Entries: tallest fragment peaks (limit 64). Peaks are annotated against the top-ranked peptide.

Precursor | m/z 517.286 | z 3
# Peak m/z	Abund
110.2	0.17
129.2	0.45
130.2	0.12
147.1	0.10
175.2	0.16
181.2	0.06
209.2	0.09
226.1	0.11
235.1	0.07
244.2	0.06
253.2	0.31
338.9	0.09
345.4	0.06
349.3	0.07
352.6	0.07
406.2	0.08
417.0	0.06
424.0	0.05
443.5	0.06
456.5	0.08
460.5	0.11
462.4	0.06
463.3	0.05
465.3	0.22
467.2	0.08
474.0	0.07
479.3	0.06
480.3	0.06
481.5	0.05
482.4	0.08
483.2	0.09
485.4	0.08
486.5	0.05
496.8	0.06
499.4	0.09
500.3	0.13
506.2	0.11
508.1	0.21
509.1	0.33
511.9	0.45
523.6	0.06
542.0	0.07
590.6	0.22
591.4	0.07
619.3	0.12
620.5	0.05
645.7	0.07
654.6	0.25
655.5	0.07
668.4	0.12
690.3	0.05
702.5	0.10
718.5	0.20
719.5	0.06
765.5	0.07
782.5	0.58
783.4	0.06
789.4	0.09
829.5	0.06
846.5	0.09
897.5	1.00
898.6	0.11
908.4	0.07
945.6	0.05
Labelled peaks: y1 +K (147.1), y3 +SD (349.3), y3++ (175.2), y4 +G (406.2), y5++ +V (253.2), y6 +N (619.3), y8 +QV (846.5), y8++ (424.0), y9 +V (945.6), y10++ +H (542.0), y11++ +P (590.6), y12++ +K (654.6), b7++ (417.0), b9++ +VN (523.6), b13++ (702.5), y1-H2O (129.2), b2-NH3 (226.1), y7 or y13++ (718.5), immonium H (110.2), y6 iso1 (620.5)
Proposed peptides:
1. NKKPHVQVNVGSDK, probability 99%
Mods: none
Protein match: Uncharacterized protein (A0A913YB00)
Protein's organism: Exaiptasia diaphana
Order not fixed by the main ion series: N1-K2, S12-D13

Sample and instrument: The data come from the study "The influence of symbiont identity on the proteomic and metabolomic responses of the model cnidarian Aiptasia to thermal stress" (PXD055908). The sample under study is from Exaiptasia diaphana. The sample: material: host tissue fraction (symbionts removed). The digesting enzyme was trypsin. Spectra from Orbitrap Fusion Lumos, fragmentation method HCD. Low-resolution MS/MS; allow 0.5 m/z on fragment masses.